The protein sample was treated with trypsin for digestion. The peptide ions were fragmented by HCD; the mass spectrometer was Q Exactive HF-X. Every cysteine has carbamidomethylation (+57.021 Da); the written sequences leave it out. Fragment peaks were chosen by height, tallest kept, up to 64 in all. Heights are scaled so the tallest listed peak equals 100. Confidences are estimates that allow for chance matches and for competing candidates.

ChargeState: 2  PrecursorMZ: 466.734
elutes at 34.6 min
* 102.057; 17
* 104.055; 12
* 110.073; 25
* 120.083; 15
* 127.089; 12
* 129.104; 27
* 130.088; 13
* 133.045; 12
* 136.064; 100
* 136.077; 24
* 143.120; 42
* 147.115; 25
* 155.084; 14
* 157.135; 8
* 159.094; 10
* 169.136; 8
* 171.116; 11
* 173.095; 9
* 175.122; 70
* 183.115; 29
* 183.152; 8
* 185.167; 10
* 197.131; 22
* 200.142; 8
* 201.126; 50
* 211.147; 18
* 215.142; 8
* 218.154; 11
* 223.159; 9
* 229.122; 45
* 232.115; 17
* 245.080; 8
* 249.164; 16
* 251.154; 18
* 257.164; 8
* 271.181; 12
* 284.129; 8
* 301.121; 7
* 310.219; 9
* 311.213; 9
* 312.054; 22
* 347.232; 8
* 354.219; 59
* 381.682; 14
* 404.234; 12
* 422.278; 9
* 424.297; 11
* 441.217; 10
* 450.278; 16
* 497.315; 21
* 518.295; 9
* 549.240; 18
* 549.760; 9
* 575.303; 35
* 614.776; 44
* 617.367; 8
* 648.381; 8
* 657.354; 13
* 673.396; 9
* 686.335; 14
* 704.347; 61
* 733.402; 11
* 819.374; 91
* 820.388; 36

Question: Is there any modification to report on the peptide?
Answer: None to report.

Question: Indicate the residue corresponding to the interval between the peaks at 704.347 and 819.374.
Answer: The gap is 115.027, which matches aspartate (D), residue mass 115.027.

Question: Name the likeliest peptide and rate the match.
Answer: LDEGNWAK
Confidence: high, 99%

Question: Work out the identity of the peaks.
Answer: 819.374 y7, 704.347 y6, 201.126 a2, 229.122 b2, 575.303 y5, 129.104 y1-H2O, 147.115 y1, 102.057 imm(E), 686.335 y6-H2O, 130.088 y1-NH3, 404.234 y3, 218.154 y2, 159.094 imm(W), 200.142 y2-H2O, 301.121 int EGN

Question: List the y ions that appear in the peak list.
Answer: y1, y2, y3, y5, y6 and y7.

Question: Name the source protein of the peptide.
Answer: DUF1349 domain-containing protein (CNY62_05035, A0A1D2LBB2, Brochothrix thermosphacta), residues 85 to 92; number of other genes with the same peptide: 1.

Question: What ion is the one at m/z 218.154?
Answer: Ion y2 is the peak at m/z 218.154: the last 2 residues (AK), charge 1+.

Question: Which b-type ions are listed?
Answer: b2.